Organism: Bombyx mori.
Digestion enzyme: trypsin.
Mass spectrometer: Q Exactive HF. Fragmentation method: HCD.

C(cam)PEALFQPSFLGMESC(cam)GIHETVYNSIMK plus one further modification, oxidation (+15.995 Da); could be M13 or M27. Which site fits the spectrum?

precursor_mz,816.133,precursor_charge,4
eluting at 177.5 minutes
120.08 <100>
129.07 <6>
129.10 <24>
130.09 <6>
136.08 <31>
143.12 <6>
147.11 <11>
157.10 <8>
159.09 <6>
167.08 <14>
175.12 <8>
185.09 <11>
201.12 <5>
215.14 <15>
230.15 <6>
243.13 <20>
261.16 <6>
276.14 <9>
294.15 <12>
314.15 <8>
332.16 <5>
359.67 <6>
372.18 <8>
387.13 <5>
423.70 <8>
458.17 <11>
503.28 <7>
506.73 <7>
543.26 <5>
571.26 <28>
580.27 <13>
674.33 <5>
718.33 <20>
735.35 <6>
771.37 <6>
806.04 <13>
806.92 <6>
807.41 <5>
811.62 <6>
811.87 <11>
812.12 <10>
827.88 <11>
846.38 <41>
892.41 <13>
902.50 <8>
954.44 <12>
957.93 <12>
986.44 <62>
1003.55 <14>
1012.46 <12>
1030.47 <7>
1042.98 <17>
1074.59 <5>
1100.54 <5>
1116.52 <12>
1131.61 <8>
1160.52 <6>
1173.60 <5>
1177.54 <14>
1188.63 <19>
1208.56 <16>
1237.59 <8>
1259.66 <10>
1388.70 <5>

Compatible with y2 at 294.15, y14^2 at 827.88 and y15^2 at 892.41: M27. Not compatible: M13. The location is M27: C(cam)PEALFQPSFLGMESC(cam)GIHETVYNSIM(ox)K.

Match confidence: highly likely
Marked peaks: imm(F) = 120.08, y17^2 = 986.44, b7 = 846.38, imm(Y) = 136.08, b5 = 571.26, y1-H2O = 129.10, b6 = 718.33, y18^2 = 1042.98, y21^2 = 1208.56, int. PS-H2O = 167.08, b10 = 1177.54, y21^3 = 806.04, y15^2 = 892.41, y2 = 294.15, b9-H2O = 1012.46, y19^2 = 1116.52, y17-CH4SO^2 = 954.44, y16^2 = 957.93, precursor-NH3^4 = 811.87, b4 = 458.17, int. PS = 185.09, y1 = 147.11, y14^2 = 827.88, precursor-NH3^4+i = 812.12, int. FQ = 276.14, int. PS-CO = 157.10, int. PSF-H2O = 314.15, y10 = 1237.59, b9 = 1030.47, y1-NH3 = 130.09, precursor-H2O^4 = 811.62, y6 = 771.37, y2-CH4SO = 230.15, b3 = 387.13, a5 = 543.26, int. PSF = 332.16, y10-CH4SO = 1173.60, y9 = 1100.54, int. TV = 201.12
Apparently also in the isolation window: LEEAGGATSAQIELNK, 2+, precursor 815.93. Ions: b2 = 243.13, y2 = 261.16, b3 = 372.18, y4 = 503.28, y8 = 902.50, y10 = 1074.59, y11 = 1131.61, y12 = 1188.63, y13 = 1259.66, y14 = 1388.70